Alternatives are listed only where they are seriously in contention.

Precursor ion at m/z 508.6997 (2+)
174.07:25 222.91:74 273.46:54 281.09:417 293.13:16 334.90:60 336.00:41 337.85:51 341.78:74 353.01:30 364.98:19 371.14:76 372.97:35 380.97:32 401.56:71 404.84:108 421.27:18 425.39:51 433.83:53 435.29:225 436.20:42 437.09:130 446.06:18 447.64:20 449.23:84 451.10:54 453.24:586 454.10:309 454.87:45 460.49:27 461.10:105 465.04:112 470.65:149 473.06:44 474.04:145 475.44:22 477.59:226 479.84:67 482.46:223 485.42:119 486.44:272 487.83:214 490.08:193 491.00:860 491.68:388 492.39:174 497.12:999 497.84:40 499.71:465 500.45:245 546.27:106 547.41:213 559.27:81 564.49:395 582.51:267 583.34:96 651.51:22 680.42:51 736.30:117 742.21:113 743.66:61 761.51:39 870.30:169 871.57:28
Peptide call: C[+39.9949]HGDEC[+57.0215]KK
Match probability: 0.90
Modified residues: cyclised carbamidomethylation on C1 and carbamidomethylation on C6 | Theoretical neutral mass: 1015.3852 Da | Precursor mass error: -0.3 ppm | Cleavages seen: 5 of 7 | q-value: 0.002 | Neutral mass: 1015.385 Da | Order not fixed by the main ion series: C1-H2, G3-D4
Matched peaks: 281.09 is b2+; 435.29 is y3+; 436.20 is y3+ iso1; 453.24 is b4+; 499.71 is precursor-H2O++; 546.27 is y4-H2O+; 564.49 is y4+; 736.30 is y6+; 742.21 is b6+; 870.30 is b7+

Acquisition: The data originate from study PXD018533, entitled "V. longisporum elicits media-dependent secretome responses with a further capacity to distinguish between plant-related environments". Sample source (organism): Verticillium longisporum. Sample details: strain: Vl43; material: culture supernatant (exoproteome); medium: simulated xylem medium; time: 4 days in test medium after 4 days pre-culture. Proteins were digested with trypsin. Instrument: LTQ Orbitrap Velos (fragmentation by CID). Fragment tolerance: 0.5 m/z.